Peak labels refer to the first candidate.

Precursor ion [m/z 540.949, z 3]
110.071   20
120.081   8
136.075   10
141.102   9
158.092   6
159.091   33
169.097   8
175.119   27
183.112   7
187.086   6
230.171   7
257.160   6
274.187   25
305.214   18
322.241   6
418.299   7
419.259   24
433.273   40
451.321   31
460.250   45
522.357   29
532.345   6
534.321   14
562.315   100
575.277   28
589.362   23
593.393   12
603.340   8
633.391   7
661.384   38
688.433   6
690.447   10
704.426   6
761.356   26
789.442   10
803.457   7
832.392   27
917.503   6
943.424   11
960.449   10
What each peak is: 158.092 y1-NH3 | 159.091 immonium W | 175.119 y1 | 257.160 y2-NH3 | 274.187 y2 | 305.214 whole tag | 433.273 b1 | 460.250 y4 | 534.321 a2 | 562.315 b2 | 575.277 y5 | 633.391 a3 | 661.384 b3 | 761.356 y6 | 789.442 b4 | 832.392 y7 | 943.424 y8-NH3 | 960.449 y8
Assignment: [TMTpro]-QEVQAWDGEVR
Confidence: 0.99
Molecular formula: C64[13C]7H110N18[15N]2O23
Matched intensity: 65%
Bonds covered: 9 of 10
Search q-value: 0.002
Protein: Ubiquitin carboxyl-terminal hydrolase 5 (USP5, P45974)
Position in protein: 164-174
Neutral mass: 1619.825 Da

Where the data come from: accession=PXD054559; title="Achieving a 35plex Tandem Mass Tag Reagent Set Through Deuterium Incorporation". Source organism: Homo sapiens. Sample conditions: material: cells. Digestion enzyme: trypsin. Method used for fragmentation: HCD.